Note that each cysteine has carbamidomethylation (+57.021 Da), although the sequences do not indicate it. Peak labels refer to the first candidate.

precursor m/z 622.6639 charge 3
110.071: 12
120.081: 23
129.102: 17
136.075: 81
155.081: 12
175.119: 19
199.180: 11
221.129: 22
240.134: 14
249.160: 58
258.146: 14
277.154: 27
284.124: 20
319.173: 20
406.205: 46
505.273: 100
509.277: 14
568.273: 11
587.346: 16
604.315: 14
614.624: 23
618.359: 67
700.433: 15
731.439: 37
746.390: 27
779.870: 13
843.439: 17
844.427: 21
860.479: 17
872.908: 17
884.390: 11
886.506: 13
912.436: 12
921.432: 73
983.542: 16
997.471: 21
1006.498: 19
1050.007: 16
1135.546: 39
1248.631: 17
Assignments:
120.081: imm(F)
136.075: imm(Y)
175.119: y1
319.173: y3
406.205: y4
505.273: y5
568.273: b11^2
618.359: y6
731.439: y7
746.390: b8
843.439: b9
860.479: y8
1006.498: b10
1135.546: b11
1248.631: b12
Call: AAVGFKGDPYELIVSGSR
Confidence: secure
Modified residues: none | Elemental formula: C84H132N22O26 | Monoisotopic mass: 1864.9683 Da | Explained intensity: 52% | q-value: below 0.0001 | Measured neutral mass: 1864.970 Da

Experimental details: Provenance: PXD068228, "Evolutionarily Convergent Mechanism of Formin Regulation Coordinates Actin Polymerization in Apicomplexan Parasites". Derived from Toxoplasma gondii ME49. Enzyme used for proteolysis: trypsin. Instrument | Orbitrap Eclipse.